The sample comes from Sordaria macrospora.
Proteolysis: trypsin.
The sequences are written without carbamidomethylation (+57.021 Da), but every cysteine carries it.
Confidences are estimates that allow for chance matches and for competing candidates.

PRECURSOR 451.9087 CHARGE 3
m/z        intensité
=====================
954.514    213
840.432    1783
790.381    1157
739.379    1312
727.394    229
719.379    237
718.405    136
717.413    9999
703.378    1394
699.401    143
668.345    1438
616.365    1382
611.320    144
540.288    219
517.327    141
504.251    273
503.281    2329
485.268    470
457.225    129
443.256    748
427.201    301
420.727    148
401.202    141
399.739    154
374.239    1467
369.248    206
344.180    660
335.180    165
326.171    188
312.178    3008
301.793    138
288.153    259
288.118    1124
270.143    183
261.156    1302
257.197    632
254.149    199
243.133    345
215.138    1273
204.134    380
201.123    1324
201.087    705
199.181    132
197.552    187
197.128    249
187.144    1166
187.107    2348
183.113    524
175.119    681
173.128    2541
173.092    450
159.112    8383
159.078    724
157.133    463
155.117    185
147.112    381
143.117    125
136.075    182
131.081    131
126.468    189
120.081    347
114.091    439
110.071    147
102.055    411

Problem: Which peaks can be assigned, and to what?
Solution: 102.055 imm(E), 110.071 imm(H), 173.128 a2, 175.119 y1, 183.113 b2-H2O, 201.123 b2, 254.149 b3-H2O, 288.118 SAE internal, 312.178 y2, 326.171 EIT-H2O internal, 344.180 EIT internal, 401.202 b4, 427.201 y3, 540.288 y4, 611.320 y5, 668.345 y6, 739.379 y7, 840.432 y8

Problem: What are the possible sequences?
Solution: LSAEITAGAIDHR
Confidence: 99%
Another precursor seems to contribute: SVTLELGGK [z=2] - 147.112 y1, 187.107 b2, 204.134 y2, 261.156 y3, 288.153 b3, 374.239 y4, 503.281 y5, 616.365 y6, 717.413 y7